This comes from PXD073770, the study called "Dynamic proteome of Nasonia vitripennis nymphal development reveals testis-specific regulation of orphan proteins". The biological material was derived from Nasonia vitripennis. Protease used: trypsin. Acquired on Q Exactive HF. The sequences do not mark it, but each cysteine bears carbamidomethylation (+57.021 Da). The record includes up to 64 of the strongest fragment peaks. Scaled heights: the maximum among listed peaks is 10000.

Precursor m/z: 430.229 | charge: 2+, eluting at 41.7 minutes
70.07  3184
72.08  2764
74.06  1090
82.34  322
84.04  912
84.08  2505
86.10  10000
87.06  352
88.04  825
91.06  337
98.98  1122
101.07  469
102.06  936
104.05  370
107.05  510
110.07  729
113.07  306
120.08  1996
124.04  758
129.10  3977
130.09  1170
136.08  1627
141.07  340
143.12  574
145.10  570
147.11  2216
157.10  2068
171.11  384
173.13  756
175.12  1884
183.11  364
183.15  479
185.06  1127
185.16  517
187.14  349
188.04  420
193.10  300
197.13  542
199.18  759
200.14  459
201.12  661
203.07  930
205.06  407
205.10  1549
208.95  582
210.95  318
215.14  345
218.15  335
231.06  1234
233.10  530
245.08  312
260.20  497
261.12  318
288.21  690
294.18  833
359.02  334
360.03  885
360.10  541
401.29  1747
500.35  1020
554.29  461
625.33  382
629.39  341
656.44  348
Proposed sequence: DDEVLIR
Confidence: 99%
Other possibilities: none close
Modified residues: none; Monoisotopic mass: 858.4447 Da; Intensity explained: 36%; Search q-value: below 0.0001; Protein: Enoyl reductase (ER) domain-containing protein (100120535, A0A7M7QYC9); Residues: 25-31
Labelled peaks: imm. V = 72.08 | imm. E-H2O = 84.04 | imm. L/I = 86.10 | a1 = 88.04 | imm. E = 102.06 | y1 = 175.12 | a2 = 203.07 | b2 = 231.06 | y2 = 288.21 | b3 = 360.10 | y3 = 401.29 | y4 = 500.35 | y5 = 629.39